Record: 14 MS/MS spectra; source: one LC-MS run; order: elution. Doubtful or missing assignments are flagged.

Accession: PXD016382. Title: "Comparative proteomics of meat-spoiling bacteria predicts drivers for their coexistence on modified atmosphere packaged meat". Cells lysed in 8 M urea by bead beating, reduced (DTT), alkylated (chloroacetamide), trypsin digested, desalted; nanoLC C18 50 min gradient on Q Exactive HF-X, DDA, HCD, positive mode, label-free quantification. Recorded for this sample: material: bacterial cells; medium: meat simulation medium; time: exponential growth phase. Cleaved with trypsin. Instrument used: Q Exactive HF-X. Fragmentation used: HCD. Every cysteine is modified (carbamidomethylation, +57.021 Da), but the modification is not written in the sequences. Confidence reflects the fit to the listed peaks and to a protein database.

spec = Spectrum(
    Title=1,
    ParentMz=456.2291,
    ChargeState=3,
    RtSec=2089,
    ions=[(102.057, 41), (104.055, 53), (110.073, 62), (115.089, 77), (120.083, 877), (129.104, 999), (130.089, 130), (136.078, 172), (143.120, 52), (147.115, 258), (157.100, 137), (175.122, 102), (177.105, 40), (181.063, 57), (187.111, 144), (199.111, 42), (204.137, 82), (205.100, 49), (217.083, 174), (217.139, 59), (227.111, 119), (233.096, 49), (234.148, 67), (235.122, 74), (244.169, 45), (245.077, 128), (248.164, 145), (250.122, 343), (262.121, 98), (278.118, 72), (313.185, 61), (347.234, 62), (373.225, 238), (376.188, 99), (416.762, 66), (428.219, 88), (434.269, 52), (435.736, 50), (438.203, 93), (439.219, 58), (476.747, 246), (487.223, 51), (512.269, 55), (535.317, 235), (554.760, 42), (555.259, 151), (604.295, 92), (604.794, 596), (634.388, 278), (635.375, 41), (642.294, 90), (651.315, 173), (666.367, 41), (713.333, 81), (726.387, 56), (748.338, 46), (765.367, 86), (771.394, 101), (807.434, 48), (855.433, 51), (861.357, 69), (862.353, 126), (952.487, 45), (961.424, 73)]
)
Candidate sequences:
* DEVAPEELAHEK 0.90
Marked peaks:
102.057	E immonium
110.073	H immonium
129.104	y1-H2O
130.089	y1-NH3
147.115	y1
217.083	a2
245.077	b2
428.219	y7++
476.747	y8++
512.269	y9++
726.387	y6
855.433	y7
952.487	y8
Likely also present: NYVTSLSK, charge 2, m/z 456.25; its peaks: y2 234.148, b2 278.118, y3 347.234, y4 434.269, y5 535.317, y6 634.388

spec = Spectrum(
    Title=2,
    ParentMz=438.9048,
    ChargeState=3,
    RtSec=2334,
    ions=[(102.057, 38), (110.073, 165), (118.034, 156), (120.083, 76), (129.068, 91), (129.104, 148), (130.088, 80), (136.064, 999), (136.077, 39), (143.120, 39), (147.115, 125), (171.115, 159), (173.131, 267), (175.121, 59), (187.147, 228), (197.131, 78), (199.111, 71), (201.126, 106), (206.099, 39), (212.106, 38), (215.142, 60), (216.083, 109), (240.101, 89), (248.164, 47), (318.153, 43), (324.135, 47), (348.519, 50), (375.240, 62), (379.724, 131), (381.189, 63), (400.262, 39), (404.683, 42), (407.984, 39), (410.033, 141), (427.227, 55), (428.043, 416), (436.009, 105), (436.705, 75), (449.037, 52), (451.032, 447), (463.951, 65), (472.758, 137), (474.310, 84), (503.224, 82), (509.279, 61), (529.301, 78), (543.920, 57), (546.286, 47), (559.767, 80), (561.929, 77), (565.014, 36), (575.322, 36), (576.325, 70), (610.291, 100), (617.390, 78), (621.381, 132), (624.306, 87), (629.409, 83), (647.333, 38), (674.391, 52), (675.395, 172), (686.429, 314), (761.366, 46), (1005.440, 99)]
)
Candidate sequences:
* EQLGEHFVVTR 0.90
Marked peaks:
102.057	a1
110.073	H immonium
120.083	F immonium
175.121	y1
240.101	b2-H2O
375.240	y3
379.724	y6++
472.758	y8++
474.310	y4
529.301	y9++
621.381	y5

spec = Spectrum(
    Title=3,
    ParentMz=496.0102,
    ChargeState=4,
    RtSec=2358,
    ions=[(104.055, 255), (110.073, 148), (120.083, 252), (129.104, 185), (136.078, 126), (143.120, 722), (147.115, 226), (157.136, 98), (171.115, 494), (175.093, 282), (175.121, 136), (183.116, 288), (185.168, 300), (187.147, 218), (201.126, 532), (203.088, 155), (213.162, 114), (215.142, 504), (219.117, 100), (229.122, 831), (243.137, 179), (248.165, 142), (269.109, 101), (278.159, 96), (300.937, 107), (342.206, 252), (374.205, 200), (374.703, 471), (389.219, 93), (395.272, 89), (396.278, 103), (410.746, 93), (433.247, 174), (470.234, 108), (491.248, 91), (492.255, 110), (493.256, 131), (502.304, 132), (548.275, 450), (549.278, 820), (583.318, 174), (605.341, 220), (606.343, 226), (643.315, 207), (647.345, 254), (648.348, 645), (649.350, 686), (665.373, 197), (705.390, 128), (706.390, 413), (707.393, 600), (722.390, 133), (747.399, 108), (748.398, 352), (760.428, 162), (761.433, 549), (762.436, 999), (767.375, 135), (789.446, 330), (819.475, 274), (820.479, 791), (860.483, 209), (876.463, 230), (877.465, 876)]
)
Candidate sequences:
* DKPEILAASHDEVDNVTK 0.90
Marked peaks:
110.073	H immonium
129.104	y1-H2O
147.115	y1
248.165	y2
470.234	b4
583.318	b5
643.315	y12++
747.399	y14-H2O++
Likely also present: LDLVDTNAK, charge 2, m/z 494.78; its peaks: b2 229.122, b3 342.206, y4 433.247, y5 548.275, y6 647.345, y7 760.428

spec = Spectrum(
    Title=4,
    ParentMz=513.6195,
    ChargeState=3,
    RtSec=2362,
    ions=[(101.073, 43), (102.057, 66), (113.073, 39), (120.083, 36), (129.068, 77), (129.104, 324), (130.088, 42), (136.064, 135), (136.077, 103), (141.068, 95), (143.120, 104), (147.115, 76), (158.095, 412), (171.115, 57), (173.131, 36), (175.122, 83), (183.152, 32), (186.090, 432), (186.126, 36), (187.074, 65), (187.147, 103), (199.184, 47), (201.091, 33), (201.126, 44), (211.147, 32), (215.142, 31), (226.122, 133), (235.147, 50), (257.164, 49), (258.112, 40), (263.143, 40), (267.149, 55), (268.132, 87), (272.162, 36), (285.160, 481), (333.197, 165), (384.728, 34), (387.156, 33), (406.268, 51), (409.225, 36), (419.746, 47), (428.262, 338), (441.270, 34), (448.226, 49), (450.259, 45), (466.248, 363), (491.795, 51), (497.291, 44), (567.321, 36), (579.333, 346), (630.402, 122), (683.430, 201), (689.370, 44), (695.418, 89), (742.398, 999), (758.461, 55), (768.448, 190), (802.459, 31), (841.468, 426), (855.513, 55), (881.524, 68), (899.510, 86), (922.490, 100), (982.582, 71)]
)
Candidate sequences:
* AGEEAVTIGTIHAAAK 0.90
Marked peaks:
101.073	a2
102.057	E immonium
129.068	b2
129.104	y1-H2O
130.088	y1-NH3
147.115	y1
201.126	y2-NH3
258.112	b3
272.162	y3-NH3
384.728	y8++
387.156	b4
441.270	y9++
491.795	y10++
497.291	y5
768.448	y8
982.582	y10
Likely also present: NAVYIGAYR, charge 2, m/z 513.78; its peaks: y1 175.122, b2 186.090, b3 285.160, y3 409.225, b4 448.226, y4 466.248, y5 579.333, b7 689.370, y6 742.398, y7 841.468

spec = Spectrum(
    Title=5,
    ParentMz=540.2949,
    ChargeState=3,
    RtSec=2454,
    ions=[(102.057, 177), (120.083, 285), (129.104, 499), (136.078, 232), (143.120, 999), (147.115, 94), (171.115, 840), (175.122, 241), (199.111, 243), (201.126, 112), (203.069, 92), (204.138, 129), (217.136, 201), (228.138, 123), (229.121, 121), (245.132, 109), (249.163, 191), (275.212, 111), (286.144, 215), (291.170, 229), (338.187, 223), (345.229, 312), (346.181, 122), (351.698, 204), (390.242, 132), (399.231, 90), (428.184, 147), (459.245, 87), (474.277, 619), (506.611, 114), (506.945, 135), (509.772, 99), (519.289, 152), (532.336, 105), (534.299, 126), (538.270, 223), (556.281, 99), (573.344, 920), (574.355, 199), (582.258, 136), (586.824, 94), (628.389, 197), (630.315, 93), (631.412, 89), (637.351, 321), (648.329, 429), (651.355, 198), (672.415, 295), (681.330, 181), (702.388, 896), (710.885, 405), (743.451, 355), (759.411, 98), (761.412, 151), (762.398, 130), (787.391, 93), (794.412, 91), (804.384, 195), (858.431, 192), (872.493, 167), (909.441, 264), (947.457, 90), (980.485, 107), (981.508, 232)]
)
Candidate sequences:
* TPFTGDKEAVVEAVR 0.99
Marked peaks:
102.057	E immonium
120.083	F immonium
171.115	a2
175.122	y1
199.111	b2
345.229	y3
346.181	b3
399.231	int(EAVV)
474.277	y4
506.611	y14+++
506.945	y14+++ 13C
573.344	y5
586.824	y11++
637.351	y12++
672.415	y6
710.885	y13++
743.451	y7
759.411	y14++
872.493	y8
947.457	b9
Likely also present: IKADTEEAIEEVSGK, charge 3, m/z 540.29; its peaks: y1 147.115, y2 204.138, y3 291.170, y4 390.242, y5 519.289, y6 648.329, y7 761.412, b7 787.391, b8 858.431

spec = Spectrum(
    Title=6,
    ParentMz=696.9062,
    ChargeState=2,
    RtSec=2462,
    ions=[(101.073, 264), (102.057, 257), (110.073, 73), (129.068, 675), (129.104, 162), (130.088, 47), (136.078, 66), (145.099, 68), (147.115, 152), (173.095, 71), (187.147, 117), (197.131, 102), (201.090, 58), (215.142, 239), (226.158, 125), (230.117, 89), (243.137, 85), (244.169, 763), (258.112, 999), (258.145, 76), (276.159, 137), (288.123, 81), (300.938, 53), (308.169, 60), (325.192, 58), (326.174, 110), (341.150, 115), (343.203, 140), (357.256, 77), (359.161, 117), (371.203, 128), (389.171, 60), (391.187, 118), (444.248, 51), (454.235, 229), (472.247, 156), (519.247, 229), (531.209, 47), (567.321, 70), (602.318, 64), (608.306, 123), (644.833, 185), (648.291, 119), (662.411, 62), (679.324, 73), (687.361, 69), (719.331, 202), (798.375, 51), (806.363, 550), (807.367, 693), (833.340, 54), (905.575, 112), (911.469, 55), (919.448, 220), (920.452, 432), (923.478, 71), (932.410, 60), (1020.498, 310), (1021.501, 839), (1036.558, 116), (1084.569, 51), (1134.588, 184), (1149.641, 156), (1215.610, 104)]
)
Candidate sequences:
* TADTVGAHGIIIPK 0.99
Marked peaks:
110.073	H immonium
129.104	y1-H2O
130.088	y1-NH3
145.099	a2
147.115	y1
173.095	b2
226.158	y2-H2O
244.169	y2
288.123	b3
357.256	y3
389.171	b4
905.575	y9
923.478	b10
1036.558	b11
1149.641	b12
Likely also present: GAEITISAEGADEK, charge 2, m/z 695.85; its peaks: b2 129.068, b3 258.112, y2 276.159, y3 391.187, b5 472.247, y5 519.247, y6 648.291, y7 719.331, y8 806.363, y9 919.448, y10 1020.498

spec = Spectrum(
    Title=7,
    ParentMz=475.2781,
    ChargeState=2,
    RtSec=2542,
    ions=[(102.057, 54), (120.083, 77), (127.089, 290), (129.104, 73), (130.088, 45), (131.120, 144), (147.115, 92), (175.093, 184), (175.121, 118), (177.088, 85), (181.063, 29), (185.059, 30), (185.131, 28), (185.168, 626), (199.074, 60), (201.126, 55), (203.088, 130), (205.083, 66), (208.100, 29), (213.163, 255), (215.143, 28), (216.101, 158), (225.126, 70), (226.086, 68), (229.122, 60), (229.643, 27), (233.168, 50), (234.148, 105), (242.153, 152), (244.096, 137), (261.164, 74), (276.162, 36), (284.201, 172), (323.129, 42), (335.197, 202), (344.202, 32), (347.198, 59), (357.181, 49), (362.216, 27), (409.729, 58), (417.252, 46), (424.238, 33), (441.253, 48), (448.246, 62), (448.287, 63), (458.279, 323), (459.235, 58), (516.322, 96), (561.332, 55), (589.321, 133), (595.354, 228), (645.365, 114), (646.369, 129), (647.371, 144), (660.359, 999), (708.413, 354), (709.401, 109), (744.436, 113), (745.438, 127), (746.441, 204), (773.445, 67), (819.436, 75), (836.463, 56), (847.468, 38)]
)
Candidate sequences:
* IQFITAEK 0.90
Marked peaks:
102.057	E immonium
120.083	F immonium
129.104	y1-H2O
130.088	y1-NH3
147.115	y1
225.126	b2-NH3
242.153	b2
276.162	y2
347.198	y3
409.729	y7-H2O++
448.246	y4
561.332	y5
819.436	y7-NH3
836.463	y7
Likely also present: AMVEVLER, charge 2, m/z 473.76; its peaks: y1 175.121, b2 203.088, y3 417.252, y4 516.322, y5 645.365, y6 744.436

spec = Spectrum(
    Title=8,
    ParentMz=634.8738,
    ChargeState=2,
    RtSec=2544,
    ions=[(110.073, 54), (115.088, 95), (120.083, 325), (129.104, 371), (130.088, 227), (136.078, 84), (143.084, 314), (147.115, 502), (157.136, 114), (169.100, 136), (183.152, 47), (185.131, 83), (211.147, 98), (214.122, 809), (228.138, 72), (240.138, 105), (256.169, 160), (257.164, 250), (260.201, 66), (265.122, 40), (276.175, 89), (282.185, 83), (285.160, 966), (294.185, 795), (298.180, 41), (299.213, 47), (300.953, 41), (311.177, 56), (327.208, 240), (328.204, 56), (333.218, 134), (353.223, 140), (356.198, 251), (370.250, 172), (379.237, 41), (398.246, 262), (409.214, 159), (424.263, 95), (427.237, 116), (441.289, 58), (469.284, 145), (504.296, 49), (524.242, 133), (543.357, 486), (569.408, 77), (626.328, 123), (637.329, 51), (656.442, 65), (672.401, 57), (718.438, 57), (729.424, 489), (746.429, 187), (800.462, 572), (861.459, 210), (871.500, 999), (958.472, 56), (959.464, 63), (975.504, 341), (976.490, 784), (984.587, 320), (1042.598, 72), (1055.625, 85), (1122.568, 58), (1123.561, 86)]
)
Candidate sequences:
* AAAAIAAGEPLSVK 0.99
Marked peaks:
115.088	a2
129.104	y1-H2O
130.088	y1-NH3
143.084	b2
147.115	y1
157.136	int(AI-CO)
183.152	int(PL-CO)
185.131	int(AI)
211.147	int(PL)
214.122	b3
256.169	int(AAI)
257.164	a4
285.160	b4
298.180	int(PLS)
327.208	int(AAAI)
333.218	y3
370.250	a5
398.246	b5
441.289	a6
469.284	b6
543.357	y5
672.401	y6
729.424	y7
800.462	y8
871.500	y9
984.587	y10
1055.625	y11

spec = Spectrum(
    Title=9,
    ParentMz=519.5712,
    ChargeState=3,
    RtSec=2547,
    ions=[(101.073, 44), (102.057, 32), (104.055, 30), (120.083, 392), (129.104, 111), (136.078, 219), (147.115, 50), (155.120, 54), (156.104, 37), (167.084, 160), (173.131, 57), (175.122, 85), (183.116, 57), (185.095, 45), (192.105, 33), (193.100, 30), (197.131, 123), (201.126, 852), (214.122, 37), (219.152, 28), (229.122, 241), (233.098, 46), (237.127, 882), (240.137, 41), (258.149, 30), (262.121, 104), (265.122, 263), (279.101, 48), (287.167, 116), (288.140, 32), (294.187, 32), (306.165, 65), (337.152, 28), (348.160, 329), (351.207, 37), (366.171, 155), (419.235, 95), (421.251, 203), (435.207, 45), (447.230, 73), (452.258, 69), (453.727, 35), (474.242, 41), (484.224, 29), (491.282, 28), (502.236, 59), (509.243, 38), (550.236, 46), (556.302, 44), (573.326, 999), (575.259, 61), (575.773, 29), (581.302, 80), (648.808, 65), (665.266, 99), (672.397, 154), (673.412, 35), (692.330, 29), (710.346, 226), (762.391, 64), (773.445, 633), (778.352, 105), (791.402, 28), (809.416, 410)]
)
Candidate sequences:
* EMFNEKLDDEMR 0.90
Marked peaks:
102.057	a1
104.055	M immonium
120.083	F immonium
175.122	y1
233.098	a2
306.165	y2
435.207	y3
453.727	y7++
509.243	y8-H2O++
550.236	y4
648.808	y10++
665.266	y5
778.352	y6
Likely also present: DIVEETGFK, charge 2, m/z 519.27; its peaks: y1 147.115, b2 229.122, y2 294.187, y3 351.207, y4 452.258, y5 581.302, y6 710.346, y7 809.416

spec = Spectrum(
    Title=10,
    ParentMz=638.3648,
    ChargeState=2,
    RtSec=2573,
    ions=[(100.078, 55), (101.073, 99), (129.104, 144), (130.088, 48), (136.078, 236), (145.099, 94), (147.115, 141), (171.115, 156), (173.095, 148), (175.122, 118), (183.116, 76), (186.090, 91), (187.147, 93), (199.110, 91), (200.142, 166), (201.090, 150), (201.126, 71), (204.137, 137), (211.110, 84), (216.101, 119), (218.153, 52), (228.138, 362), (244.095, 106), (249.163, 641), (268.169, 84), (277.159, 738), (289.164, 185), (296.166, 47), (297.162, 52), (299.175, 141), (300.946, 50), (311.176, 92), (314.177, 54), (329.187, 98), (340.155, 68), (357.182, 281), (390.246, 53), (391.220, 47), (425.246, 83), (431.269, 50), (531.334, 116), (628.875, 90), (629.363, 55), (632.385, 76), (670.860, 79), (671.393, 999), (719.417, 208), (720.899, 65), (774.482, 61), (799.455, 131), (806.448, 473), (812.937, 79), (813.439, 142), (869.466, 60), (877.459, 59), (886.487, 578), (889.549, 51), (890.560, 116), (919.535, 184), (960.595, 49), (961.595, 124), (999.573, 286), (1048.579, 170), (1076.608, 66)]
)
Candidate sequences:
* LYISQPALSQR 0.95
Marked peaks:
101.073	Q immonium
136.078	Y immonium
175.122	y1
249.163	a2
277.159	b2
297.162	int(QPA)
311.176	int(ISQ-H2O)
329.187	int(ISQ)
390.246	b3
629.363	prec-H2O++
671.393	y6
799.455	y7
869.466	y8-NH3
886.487	y8
999.573	y9

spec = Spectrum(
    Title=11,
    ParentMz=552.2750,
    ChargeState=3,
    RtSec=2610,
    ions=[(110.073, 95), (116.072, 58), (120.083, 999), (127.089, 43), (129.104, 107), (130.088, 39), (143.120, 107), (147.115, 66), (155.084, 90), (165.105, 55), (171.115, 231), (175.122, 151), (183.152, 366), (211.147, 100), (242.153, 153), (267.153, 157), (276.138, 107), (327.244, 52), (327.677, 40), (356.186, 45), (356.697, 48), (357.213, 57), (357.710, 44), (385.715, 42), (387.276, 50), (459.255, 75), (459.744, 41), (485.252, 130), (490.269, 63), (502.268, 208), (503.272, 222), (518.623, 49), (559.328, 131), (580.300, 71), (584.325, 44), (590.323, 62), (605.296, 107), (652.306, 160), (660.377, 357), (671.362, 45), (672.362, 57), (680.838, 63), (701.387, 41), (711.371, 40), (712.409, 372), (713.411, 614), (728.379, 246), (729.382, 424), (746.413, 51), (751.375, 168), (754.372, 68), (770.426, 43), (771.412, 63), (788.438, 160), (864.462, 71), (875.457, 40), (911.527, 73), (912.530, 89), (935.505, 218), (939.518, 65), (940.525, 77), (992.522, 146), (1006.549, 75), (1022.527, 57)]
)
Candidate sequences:
* FFNSHFEGVTENVK 0.99
Marked peaks:
110.073	H immonium
120.083	F immonium
129.104	y1-H2O
130.088	y1-NH3
147.115	y1
267.153	a2
580.300	y10++
590.323	y5
672.362	y6-NH3
680.838	y12++
729.382	y7-NH3
746.413	y7
754.372	y13++
875.457	y8
1022.527	y9

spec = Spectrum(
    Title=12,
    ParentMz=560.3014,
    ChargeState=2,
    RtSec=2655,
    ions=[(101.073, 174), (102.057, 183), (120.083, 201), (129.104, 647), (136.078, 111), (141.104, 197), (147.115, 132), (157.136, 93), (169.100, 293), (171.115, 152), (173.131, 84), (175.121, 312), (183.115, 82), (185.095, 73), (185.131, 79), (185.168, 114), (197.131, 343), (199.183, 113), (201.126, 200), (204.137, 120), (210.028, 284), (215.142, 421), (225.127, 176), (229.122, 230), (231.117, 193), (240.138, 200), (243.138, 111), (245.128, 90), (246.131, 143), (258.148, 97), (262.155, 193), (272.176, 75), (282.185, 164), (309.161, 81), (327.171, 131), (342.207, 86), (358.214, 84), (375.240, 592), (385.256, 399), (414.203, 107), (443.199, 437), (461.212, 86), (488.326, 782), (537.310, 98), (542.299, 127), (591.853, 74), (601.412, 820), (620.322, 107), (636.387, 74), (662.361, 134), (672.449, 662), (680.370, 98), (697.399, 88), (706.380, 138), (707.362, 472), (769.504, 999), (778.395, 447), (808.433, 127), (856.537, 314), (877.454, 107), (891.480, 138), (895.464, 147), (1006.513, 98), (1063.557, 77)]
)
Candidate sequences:
* LDIASSNFPR 0.90
Marked peaks:
120.083	F immonium
175.121	y1
201.126	a2
229.122	b2
272.176	y2
342.207	b3
620.322	y5
707.362	y6
778.395	y7
891.480	y8
1006.513	y9

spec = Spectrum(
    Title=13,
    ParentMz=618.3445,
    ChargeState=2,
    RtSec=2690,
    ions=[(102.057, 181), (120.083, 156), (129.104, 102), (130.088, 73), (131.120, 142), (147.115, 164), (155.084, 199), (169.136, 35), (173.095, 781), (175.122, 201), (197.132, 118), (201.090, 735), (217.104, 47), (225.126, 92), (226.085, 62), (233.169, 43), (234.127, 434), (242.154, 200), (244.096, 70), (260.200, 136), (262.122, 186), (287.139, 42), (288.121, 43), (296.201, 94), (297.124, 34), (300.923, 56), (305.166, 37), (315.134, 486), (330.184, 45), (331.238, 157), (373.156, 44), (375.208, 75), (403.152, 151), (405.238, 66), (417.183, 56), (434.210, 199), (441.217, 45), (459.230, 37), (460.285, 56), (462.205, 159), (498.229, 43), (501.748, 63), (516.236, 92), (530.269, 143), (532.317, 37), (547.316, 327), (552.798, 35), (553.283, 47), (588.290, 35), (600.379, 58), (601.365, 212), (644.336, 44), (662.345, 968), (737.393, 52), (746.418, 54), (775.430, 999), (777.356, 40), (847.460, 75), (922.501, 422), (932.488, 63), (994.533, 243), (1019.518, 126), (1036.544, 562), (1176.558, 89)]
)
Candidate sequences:
* LQFTDVNGTIK 0.90
Marked peaks:
120.083	F immonium
129.104	y1-H2O
130.088	y1-NH3
147.115	y1
225.126	b2-NH3
242.154	b2
260.200	y2
532.317	y5
552.798	y10-H2O++
553.283	y10-NH3++
746.418	y7
847.460	y8
994.533	y9
Likely also present: AENFIDSEALK, charge 2, m/z 618.82; its peaks: b2 201.090, b3 315.134, y3 331.238, y4 460.285, b4 462.205, y5 547.316, y6 662.345, y7 775.430, b7 777.356, y8 922.501, y9 1036.544

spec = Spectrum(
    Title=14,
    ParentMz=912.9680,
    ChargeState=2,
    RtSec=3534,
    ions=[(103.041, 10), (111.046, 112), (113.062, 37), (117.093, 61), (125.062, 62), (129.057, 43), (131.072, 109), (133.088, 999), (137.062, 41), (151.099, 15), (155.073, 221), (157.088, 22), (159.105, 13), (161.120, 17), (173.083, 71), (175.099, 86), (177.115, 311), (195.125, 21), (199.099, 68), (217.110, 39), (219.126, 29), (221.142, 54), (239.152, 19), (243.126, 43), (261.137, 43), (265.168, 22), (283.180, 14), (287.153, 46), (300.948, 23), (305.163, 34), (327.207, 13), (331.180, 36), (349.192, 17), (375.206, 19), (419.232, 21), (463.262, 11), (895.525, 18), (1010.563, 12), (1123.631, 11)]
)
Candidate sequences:
* DADTGELLADLITHGQR 0.60
* other 0.40
Marked peaks:
1123.631	y10